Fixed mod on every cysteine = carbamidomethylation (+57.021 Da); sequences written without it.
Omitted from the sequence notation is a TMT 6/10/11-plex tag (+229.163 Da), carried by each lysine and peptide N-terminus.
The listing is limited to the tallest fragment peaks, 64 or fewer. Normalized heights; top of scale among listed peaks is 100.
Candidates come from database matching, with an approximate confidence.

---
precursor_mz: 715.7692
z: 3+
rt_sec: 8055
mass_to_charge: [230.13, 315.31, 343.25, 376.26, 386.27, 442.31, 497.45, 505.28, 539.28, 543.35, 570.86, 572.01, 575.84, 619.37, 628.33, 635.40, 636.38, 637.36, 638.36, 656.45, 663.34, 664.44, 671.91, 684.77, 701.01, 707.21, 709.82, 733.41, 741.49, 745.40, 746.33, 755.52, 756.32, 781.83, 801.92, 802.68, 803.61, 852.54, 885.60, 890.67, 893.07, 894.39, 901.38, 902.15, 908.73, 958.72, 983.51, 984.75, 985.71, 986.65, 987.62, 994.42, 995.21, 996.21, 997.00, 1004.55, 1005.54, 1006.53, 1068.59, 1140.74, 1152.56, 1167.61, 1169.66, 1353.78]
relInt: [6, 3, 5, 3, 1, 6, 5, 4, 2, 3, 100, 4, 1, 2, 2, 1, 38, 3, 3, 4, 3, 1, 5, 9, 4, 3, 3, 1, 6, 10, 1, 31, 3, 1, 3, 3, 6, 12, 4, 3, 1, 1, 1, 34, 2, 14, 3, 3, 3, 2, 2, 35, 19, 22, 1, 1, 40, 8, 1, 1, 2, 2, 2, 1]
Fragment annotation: 315.31 [a1]; 343.25 [b1]; 376.26 [y1]; 442.31 [b2]; 539.28 [y2]; 543.35 [b3]; 570.86 [y5++]; 628.33 [y6++]; 636.38 [y3]; 637.36 [y3 isotope]; 638.36 [b4-H2O]; 656.45 [b4]; 671.91 [y7++]; 709.82 [p-H2O+++]; 745.40 [y8++]; 755.52 [b9++]; 801.92 [y9++]; 803.61 [b5]; 852.54 [y10++]; 885.60 [b11++]; 890.67 [b6]; 902.15 [y11++]; 1005.54 [b7]; 1006.53 [b7 isotope]; 1140.74 [y5]
Putative IDs:
1. IVTLFSDFKPYK (99%)
Modified residues: only the fixed ones
Monoisotopic mass: 2144.2854 Da
Intensity explained: 65%
Bond coverage: 10 of 11
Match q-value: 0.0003
Protein match: CD109 antigen (CD109, Q6YHK3)
Residues: 150-161
Observed mass: 2144.286 Da
Order not shown by the fragments: F8-K9

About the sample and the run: The sample was obtained from Homo sapiens. The sample: fraction: 18. Peptides were generated by digestion with trypsin. Fragmentation: CID; instrument: Orbitrap Fusion Lumos. Expect fragment mass errors of up to 0.5 m/z.